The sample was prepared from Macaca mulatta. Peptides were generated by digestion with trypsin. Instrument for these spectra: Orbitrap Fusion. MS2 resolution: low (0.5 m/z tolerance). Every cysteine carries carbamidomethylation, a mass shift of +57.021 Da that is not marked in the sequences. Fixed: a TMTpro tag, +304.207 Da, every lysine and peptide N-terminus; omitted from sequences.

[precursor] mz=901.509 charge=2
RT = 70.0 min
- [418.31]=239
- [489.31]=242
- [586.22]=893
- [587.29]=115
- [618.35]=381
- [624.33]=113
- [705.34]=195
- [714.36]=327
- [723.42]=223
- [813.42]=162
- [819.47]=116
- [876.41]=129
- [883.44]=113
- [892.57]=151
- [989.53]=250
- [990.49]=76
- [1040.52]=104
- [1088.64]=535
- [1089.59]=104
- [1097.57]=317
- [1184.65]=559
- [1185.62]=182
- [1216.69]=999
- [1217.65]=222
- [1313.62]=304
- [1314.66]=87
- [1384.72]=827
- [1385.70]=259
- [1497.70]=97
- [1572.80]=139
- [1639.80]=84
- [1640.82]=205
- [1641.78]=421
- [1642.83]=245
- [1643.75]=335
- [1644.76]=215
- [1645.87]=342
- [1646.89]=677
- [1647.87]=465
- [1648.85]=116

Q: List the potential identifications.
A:
1) LAESGGGLVQPGGSLR: 99%

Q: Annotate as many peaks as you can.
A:
418.31 b1
489.31 b2 or y5
586.22 y6
587.29 y6 13C
618.35 b3
705.34 b4
714.36 y7
813.42 y8
819.47 b6
876.41 b7
892.57 parent-H2O^2
989.53 b8
990.49 b8 13C
1040.52 y11
1088.64 b9
1089.59 b9 13C
1097.57 y12
1184.65 y13
1185.62 y13 13C
1216.69 b10
1217.65 b10 13C
1313.62 y14
1314.66 y14 13C
1384.72 y15
1385.70 y15 13C
1497.70 b14-NH3

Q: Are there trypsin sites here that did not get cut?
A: No.

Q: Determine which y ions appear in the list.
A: y6, y7, y8, y11, y12, y13, y14 and y15.

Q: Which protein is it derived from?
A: Ig-like domain-containing protein (A0A5F7ZLU4), residues 23 to 38; number of other genes with the same peptide: 9.